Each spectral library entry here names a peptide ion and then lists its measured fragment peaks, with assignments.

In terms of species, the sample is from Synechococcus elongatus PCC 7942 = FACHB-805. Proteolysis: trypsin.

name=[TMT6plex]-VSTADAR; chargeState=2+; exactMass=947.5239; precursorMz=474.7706
m/e, I %, annotation
110.072, 10, 
114.067, 2, 
115.087, 3, 
116.071, 3, 
132.070, 3, 
134.076, 4, 
136.076, 4, 
152.087, 2, 
158.093, 8, y1-NH3
159.998, 7, 
173.150, 7, 
175.119, 17, y1
176.160, 5, 
177.100, 2, 
186.153, 6, 
188.160, 5, 
191.115, 6, 
202.112, 3, 
203.115, 6, 
212.068, 41, 
212.124, 2, 
229.129, 3, y2-NH3
229.168, 3, 
230.171, 67, tag ion
243.146, 2, 
244.149, 3, 
245.181, 5, 
246.156, 50, y2
246.166, 3, 
247.178, 4, 
247.197, 5, 
248.181, 100, 
258.165, 3, 
262.677, 2, 
272.193, 2, 
273.176, 4, 
273.213, 2, 
301.207, 3, 
301.244, 7, a1
302.430, 5, 
311.135, 3, 
321.719, 3, 
329.239, 6, b1
333.212, 5, 
376.276, 4, 
397.126, 2, 
416.271, 2, b2
424.292, 2, 
434.768, 3, 
456.764, 13, 
465.769, 28, parent-H2O 2+
499.773, 2, 
513.308, 2, 
517.318, 5, b3
567.345, 3, 
588.354, 6, b4
620.299, 3, y6
703.382, 22, b5
719.369, 2, 
773.402, 3, 
775.412, 3, 
791.414, 3, 
793.467, 2, 
794.412, 7, 
Confidence: 99%

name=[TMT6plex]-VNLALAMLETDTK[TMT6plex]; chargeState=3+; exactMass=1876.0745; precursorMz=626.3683
m/e, I %, annotation
110.072, 7, 
120.081, 7, 
136.076, 7, 
157.134, 3, int(LA-CO)
158.093, 2, 
173.150, 4, 
175.119, 7, 
185.129, 4, int(LA)
186.153, 3, 
188.160, 3, 
189.087, 3, int(TD-CO)
195.077, 3, 
203.085, 3, int(AM)
213.087, 3, 
215.139, 6, int(LE-CO)
217.082, 5, int(TD)
217.137, 13, int(ML-CO)
229.167, 3, 
229.186, 3, 
230.170, 58, tag ion
243.134, 8, int(LE)
245.132, 4, int(ML)
248.181, 16, 
268.166, 3, 
301.244, 6, a1
314.205, 17, 
329.239, 9, b1
343.254, 4, 
370.747, 15, 
376.276, 44, y1
406.266, 7, 
414.292, 3, 
442.322, 3, 
443.282, 20, b2
459.313, 4, y2-H2O
477.324, 64, y2
489.360, 3, 
527.377, 4, 
528.371, 9, a3
556.366, 38, b3
574.340, 4, y3-H2O
581.874, 2, 
592.351, 26, y3
599.408, 5, 
617.866, 7, 
644.361, 3, 
649.309, 4, 
675.039, 3, 
675.387, 5, y4-H2O
693.398, 38, y4
712.493, 5, a5
740.487, 72, b5
748.377, 2, 
783.529, 4, a6
786.421, 3, 
804.430, 15, y5-H2O
811.524, 100, b6
822.441, 21, y5
871.487, 3, 
914.569, 3, a7
917.517, 3, y6-H2O
935.526, 9, y6
942.565, 23, b7
1066.568, 3, y7
Confidence: 99%